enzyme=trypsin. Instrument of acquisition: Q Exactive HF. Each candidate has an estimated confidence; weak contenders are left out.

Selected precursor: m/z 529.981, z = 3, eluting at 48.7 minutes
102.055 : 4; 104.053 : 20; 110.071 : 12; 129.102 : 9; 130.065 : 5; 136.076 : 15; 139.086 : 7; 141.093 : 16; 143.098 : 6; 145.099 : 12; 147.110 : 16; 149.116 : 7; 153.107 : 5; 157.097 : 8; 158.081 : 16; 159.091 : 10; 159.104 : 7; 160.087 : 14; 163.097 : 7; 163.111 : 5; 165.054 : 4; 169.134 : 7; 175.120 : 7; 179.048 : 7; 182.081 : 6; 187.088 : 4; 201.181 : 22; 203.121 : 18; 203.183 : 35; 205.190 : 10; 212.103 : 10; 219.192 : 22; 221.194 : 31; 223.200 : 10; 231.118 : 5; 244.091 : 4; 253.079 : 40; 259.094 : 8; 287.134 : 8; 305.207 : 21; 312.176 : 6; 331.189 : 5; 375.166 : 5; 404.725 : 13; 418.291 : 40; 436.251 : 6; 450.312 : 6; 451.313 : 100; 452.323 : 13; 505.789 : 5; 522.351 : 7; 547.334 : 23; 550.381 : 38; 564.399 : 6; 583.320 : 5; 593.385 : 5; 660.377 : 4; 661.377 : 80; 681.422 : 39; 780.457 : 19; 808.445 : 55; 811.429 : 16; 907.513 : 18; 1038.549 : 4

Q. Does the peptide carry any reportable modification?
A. Yes, an iTRAQ 8-plex tag on the N-terminus and an iTRAQ 8-plex tag on K8.

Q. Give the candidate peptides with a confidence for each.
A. (itraq8)-LENFVMVK(itraq8) [confident]

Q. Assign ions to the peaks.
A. y1 (451.313), y2 (550.381), y3 (681.422), b1 (418.291), b2 (547.334), b3 (661.377), b4 (808.445), b5 (907.513), b6 (1038.549), EN internal (244.091), imm(E) (102.055), imm(M) (104.053), cleaved tag (305.207)

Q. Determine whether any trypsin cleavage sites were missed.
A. Missed sites: 0.

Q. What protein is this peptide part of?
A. Palmitoyl-protein thioesterase 1 (C7M84_011269, A0A423T1T1), residues 89 to 96.

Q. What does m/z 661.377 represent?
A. The peak at m/z 661.377 belongs to b3, i.e. the first 3 residues (LEN), charge 1+.